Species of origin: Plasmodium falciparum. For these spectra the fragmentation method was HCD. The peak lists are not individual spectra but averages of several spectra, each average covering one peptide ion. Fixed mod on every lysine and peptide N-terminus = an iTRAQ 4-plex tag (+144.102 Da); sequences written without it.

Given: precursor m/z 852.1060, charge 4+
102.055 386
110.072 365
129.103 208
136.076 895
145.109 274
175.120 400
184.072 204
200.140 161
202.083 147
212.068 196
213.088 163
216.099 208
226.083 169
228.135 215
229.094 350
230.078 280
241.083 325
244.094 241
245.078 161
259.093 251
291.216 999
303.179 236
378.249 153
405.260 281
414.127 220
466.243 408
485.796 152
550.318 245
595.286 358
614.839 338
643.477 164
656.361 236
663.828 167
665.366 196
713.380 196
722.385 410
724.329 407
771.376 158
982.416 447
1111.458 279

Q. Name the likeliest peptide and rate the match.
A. KIIES(+79.97)EEETNINS(+79.97)DDEEEEEEYQR
Reliability: 98%

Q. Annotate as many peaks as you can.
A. {"102.06": "immonium E", "136.08": "immonium Y", "145.11": "cleaved tag", "175.12": "y1", "200.14": "internal NI-CO", "216.10": "internal TN", "228.14": "internal NI", "241.08": "internal EE-H2O", "245.08": "internal DE", "259.09": "internal EE", "303.18": "y2", "378.25": "b4-NH3++", "466.24": "y3", "485.80": "b6-H3PO4++", "550.32": "b7-H3PO4++", "595.29": "y4", "614.84": "b8-H3PO4++", "643.48": "b3", "663.83": "b8++", "665.37": "b9-H3PO4++", "722.39": "b10-H3PO4++", "724.33": "y5", "771.38": "b10++", "982.42": "y7", "1111.46": "y8"}

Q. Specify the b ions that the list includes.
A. b3, b8 and b10.

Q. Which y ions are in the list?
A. y1, y2, y3, y4, y5, y7 and y8.